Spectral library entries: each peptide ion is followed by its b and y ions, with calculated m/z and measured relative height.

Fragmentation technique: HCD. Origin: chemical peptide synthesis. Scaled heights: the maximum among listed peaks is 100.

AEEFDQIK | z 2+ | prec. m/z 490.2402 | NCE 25
147.113 8.00 (y1); 201.087 58.01 (b2); 260.197 6.00 (y2); 325.679 3.00 (y5++); 330.130 8.00 (b3);
388.255 4.00 (y3); 454.722 2.00 (y7++); 503.282 14.00 (y4); 650.351 37.01 (y5); 779.393 100.00 (y6);
908.436 6.00 (y7)

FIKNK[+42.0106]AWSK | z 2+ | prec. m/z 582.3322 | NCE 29
147.113 15.00 (y1); 234.145 27.00 (y2); 261.160 16.00 (b2); 420.224 14.00 (y3); 452.256 100.00 (y7++);
491.261 13.00 (y4); 503.298 4.00 (b4); 508.798 30.00 (y8++); 661.367 11.00 (y5); 673.403 5.00 (b5);
744.440 10.00 (b6); 775.410 60.99 (y6); 903.505 96.00 (y7); 930.520 9.00 (b7); 1016.589 5.00 (y8);
1017.552 5.00 (b8)

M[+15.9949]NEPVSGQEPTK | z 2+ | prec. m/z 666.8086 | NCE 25
147.113 1.00 (y1); 262.086 56.01 (b2); 345.213 14.00 (y3); 391.128 64.99 (b3); 471.748 7.00 (y9++);
474.256 3.00 (y4); 536.269 2.00 (y10++); 587.249 6.00 (b5); 602.314 2.00 (y5); 659.336 8.00 (y6);
674.281 2.00 (b6); 746.368 22.00 (y7); 845.436 4.00 (y8); 942.489 100.00 (y9); 988.404 4.00 (b9);
1071.532 12.00 (y10); 1185.575 2.00 (y11)

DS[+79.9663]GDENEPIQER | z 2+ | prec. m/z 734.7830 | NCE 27
175.119 7.00 (y1); 283.033 1.00 (b2); 304.162 12.00 (y2); 432.220 18.99 (y3); 455.081 3.00 (b4);
545.304 3.00 (y4); 584.124 2.00 (b5); 642.357 100.00 (y5); 698.167 2.00 (b6); 771.400 22.00 (y6);
827.209 6.00 (b7); 885.442 21.00 (y7); 1014.485 11.00 (y8); 1037.346 1.00 (b9); 1129.512 4.00 (y9)

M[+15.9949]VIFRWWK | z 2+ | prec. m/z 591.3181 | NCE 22
147.113 75.98 (y1); 247.111 42.99 (b2); 360.195 34.01 (b3); 468.266 18.01 (y6++); 519.271 15.00 (y3);
675.373 20.00 (y4); 822.441 58.01 (y5); 849.444 22.00 (b6); 935.525 100.00 (y6); 1035.523 62.99 (b7)

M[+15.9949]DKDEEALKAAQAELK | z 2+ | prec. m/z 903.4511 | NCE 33
147.113 35.01 (y1); 260.197 87.01 (y2); 263.070 29.00 (b2); 389.239 29.00 (y3); 391.165 28.00 (b3);
506.192 54.00 (b4); 574.269 8.00 (b10++); 588.335 28.00 (y5); 609.787 4.00 (b11++); 635.234 28.00 (b5);
650.859 9.00 (y12++); 659.372 60.99 (y6); 673.816 7.00 (b12++); 708.372 23.00 (y13++); 709.335 5.00 (b13++);
730.409 100.00 (y7); 764.277 33.01 (b6); 772.420 99.02 (y14++); 773.856 30.00 (b14++); 829.933 18.01 (y15++);
830.398 36.01 (b15++); 835.314 33.01 (b7); 858.504 83.98 (y8); 948.398 49.00 (b8); 971.588 52.98 (y9);
1042.625 66.99 (y10); 1076.493 15.00 (b9); 1147.530 12.00 (b10); 1171.668 39.99 (y11); 1218.567 10.00 (b11);
1300.711 41.99 (y12); 1346.626 8.00 (b12); 1415.738 46.00 (y13); 1417.663 5.00 (b13); 1546.705 15.00 (b14)

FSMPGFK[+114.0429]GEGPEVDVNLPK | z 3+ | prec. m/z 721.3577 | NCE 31
147.113 6.00 (y1); 235.108 29.00 (b2); 244.166 38.99 (y2); 357.250 5.00 (y3); 366.148 1.00 (b3);
471.293 7.00 (y4); 505.779 13.00 (y9++); 534.290 4.00 (y10++); 570.361 9.00 (y5); 598.812 2.00 (y11++);
685.388 18.01 (y6); 748.391 8.00 (y13++); 784.456 13.00 (y7); 821.925 3.00 (y14++); 850.436 5.00 (y15++);
898.963 100.00 (y16++); 909.429 1.00 (b7); 913.499 7.00 (y8); 964.483 8.00 (y17++); 1007.999 2.00 (y18++);
1010.552 7.00 (y9); 1067.573 12.00 (y10); 1095.493 1.00 (b9); 1196.616 2.00 (y11); 1253.637 11.00 (y12)

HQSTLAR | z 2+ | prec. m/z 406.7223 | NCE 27
175.119 18.01 (y1); 246.156 4.00 (y2); 266.125 27.00 (b2); 460.288 8.00 (y4); 547.320 93.99 (y5);
567.289 3.00 (b5); 638.326 3.00 (b6); 675.378 100.00 (y6)

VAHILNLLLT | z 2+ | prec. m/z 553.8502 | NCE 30
120.066 21.00 (y1); 171.113 1.00 (b2); 233.150 38.99 (y2); 308.172 13.00 (b3); 324.695 2.00 (b6++);
381.237 15.00 (b7++); 421.256 13.00 (b4); 437.779 3.00 (b8++); 534.340 10.00 (b5); 648.383 27.00 (b6);
761.467 100.00 (b7); 874.551 62.01 (b8); 987.635 4.00 (b9)

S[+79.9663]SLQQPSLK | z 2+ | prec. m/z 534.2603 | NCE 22
147.113 16.00 (y1); 255.038 8.00 (b2); 260.197 5.00 (y2); 347.229 3.00 (y3); 350.703 6.00 (y6++);
407.245 6.00 (y7++); 444.282 100.00 (y4); 496.180 10.00 (b4); 572.340 50.98 (y5); 624.239 17.00 (b5);
700.399 58.98 (y6); 813.483 16.00 (y7); 921.408 2.00 (b8)

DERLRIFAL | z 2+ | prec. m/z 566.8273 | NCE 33
132.102 5.00 (y1); 203.139 6.00 (y2); 245.077 1.00 (b2); 335.685 3.00 (b5++); 401.178 2.00 (b3);
444.793 11.00 (y7++); 465.761 2.00 (b7++); 501.280 4.00 (b8++); 509.314 100.00 (y8++); 619.393 2.00 (y5);
732.477 4.00 (y6)